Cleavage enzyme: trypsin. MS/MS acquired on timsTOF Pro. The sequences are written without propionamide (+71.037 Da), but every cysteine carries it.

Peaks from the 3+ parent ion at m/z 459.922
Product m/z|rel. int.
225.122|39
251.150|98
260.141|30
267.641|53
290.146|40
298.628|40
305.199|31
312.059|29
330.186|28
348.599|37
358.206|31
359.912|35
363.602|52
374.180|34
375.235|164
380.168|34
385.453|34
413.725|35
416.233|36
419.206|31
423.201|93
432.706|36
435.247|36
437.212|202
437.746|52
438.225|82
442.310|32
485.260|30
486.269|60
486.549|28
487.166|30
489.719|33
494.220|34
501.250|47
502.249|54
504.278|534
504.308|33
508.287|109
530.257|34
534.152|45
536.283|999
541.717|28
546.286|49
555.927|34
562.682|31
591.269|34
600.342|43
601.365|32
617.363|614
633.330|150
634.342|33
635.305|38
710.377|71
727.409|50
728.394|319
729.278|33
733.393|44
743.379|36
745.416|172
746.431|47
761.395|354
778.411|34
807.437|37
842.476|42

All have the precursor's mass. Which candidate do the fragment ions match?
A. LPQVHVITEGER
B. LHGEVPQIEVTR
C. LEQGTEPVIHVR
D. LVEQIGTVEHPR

B, LHGEVPQIEVTR.

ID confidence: very strong, 99%
Labelled peaks: y(3) = 375.235; y(4) = 504.278; y(5) = 617.363; y(6) = 745.416; y(7) = 842.476; b(2) = 251.150; b(4) = 437.212; b(5) = 536.283; b(6) = 633.330; b(7) = 761.395; b(8)^2+ = 437.746; y(3)-NH3 = 358.206; y(4)-H2O = 486.269; y(5)-NH3 = 600.342; y(6)-H2O = 727.409; y(6)-NH3 = 728.394; b(4)-H2O = 419.206; b(7)-H2O = 743.379; a(5) = 508.287; int HGEV = 423.201